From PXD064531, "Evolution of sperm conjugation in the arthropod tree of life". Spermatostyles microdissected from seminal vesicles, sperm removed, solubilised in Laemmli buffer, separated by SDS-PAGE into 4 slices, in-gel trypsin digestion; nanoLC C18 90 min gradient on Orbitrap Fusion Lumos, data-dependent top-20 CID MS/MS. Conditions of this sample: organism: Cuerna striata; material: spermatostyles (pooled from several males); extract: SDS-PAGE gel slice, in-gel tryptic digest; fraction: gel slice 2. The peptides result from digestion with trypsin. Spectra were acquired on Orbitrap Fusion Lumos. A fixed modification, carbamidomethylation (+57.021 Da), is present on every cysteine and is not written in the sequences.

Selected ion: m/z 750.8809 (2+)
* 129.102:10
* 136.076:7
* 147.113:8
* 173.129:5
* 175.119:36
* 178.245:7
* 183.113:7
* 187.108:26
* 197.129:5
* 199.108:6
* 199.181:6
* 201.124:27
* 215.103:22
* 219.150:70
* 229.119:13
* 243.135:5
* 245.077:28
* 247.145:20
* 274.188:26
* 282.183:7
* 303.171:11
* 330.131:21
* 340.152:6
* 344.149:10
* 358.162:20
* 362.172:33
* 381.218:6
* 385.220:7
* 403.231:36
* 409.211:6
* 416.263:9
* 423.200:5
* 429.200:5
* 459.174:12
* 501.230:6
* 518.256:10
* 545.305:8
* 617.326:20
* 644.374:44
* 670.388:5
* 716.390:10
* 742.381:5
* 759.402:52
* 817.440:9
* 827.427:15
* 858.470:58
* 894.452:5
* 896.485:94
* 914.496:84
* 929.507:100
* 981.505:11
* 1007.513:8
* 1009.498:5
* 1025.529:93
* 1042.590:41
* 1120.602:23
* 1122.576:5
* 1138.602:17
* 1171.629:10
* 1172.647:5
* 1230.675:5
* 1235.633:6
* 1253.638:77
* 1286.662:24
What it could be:
1) N(deam)VDELAVDVEQLR: firm
PTMs: deamidation on N1
Molecular formula: C63H105N17O25
Theoretical neutral mass: 1499.7468 Da
Mass error: +0.3 ppm
From protein: Fibrous sheath-interacting protein 2 (g.27574, A0A1B6EJS3)
Position in protein: 517-529
Peaks accounted for: y1 (175.119); a2 (187.108); b2 (215.103); b3 (330.131); internal DEL-H2O (340.152); internal DEL (358.162); y3 (416.263); internal DELA (429.200); b4 (459.174); y4 (545.305); y5 (644.374); y6 (759.402); y7 (858.470); y8 (929.507); y9 (1042.590); y10 (1171.629); y11 (1286.662)